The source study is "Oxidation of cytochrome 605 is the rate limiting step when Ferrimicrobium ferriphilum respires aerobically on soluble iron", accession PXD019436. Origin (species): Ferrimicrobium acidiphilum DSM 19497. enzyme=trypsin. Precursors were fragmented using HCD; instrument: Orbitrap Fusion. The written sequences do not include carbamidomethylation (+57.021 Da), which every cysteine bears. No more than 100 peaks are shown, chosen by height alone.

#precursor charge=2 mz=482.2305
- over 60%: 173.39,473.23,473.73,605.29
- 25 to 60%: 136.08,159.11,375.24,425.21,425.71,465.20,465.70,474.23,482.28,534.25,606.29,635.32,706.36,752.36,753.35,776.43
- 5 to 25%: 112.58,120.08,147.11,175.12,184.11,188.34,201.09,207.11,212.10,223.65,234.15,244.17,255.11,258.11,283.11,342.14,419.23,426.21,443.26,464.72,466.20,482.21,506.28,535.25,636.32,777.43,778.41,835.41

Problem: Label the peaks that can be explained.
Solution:
175.12,y1 +R
375.24,y3 +SL
506.28,y4 +M
635.32,y5 +E
706.36,y6 +A
835.41,y7 +E
258.11,b2 +QE
473.23,prec-H2O 2+
473.73,prec-H2O 2+ iso1
636.32,y5 iso1

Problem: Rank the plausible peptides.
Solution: QEAEMSLR (99%)

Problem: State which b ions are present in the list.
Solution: b2.

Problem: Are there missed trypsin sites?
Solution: No.

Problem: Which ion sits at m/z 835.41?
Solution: That's y7 at m/z 835.41, in other words the last 7 residues (EAEMSLR), charge 1+.

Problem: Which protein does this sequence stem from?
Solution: Putative oxidoreductase YdbC (ydbC1, A0A0D8FVS5), residues 110 to 117.